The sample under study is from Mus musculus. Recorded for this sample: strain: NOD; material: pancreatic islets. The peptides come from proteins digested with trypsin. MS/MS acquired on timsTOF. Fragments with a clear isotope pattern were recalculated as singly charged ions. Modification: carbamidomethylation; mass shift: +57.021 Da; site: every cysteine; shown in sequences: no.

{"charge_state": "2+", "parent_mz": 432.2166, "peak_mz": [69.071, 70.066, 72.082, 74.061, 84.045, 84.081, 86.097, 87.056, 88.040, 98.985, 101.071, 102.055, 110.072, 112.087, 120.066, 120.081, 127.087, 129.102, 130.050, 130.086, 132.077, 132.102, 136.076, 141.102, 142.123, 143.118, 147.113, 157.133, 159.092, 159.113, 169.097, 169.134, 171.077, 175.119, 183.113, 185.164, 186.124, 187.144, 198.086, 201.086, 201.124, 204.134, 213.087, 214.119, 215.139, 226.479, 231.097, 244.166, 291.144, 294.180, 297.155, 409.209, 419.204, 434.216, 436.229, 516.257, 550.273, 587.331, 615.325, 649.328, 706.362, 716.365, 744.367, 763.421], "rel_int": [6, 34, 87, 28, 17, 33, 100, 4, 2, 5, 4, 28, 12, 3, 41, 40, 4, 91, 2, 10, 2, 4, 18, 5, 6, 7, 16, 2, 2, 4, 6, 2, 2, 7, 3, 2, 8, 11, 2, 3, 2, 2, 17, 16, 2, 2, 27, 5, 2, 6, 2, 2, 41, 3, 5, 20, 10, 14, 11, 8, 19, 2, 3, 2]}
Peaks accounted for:
  70.066 immonium P
  72.082 immonium V
  74.061 immonium T
  84.045 immonium E-H2O
  88.040 immonium D
  102.055 y1-H2O
  112.087 immonium R-NH3
  120.066 y1
  120.081 immonium F
  231.097 y2-H2O
  419.204 b3
  516.257 b4
  587.331 a5
  615.325 b5
  744.367 b6
Rank 1: RFDPVET
Confidence: good, 85%
Alternative assignments: none
Mods: none
Calculated monoisotopic mass: 862.4185 Da
Error: +0.2 ppm
Bond coverage: 4 of 6
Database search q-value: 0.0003
Species: Mus musculus
Observed mass: 862.419 Da
Residues the ladder does not order: R1-D3